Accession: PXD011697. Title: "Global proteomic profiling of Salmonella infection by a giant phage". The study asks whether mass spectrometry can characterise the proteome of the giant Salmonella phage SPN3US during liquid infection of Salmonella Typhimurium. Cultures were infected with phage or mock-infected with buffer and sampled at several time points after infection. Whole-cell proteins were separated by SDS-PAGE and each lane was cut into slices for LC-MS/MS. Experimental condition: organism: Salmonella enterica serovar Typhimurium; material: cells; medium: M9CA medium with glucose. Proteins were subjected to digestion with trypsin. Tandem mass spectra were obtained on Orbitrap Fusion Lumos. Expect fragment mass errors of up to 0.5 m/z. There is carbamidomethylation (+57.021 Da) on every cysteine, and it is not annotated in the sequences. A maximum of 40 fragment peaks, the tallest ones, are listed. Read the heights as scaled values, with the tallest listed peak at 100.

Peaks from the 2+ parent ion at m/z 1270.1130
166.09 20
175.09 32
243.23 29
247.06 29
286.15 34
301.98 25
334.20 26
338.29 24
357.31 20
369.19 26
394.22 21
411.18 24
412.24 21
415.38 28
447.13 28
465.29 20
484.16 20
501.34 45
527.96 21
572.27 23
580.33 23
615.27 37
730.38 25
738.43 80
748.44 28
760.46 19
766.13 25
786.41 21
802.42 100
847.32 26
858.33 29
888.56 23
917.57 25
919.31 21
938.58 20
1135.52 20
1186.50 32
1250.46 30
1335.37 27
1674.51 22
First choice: VM(ox)SMVDSVLLVVDAFDGPM(ox)PQTR
Chance of being right: 0.95
Modifications: oxidation on M2 and oxidation on M19 | Share of listed intensity explained: 46% | Measured neutral mass: 2538.211 Da | Order not shown by the fragments: V1-M2, V5-S7, V8-V12, A14-F15, G17-M19, P20-T22
Marked peaks: 175.09 -> y1; 501.34 -> y4; 802.42 -> y7; 917.57 -> y8; 1135.52 -> y10; 1250.46 -> y11; 247.06 -> b2; 334.20 -> b3; 465.29 -> b4; 766.13 -> b7; 484.16 -> y4-17; 447.13 -> b4-18; 748.44 -> b7-18; 847.32 -> b8-18; 738.43 -> a7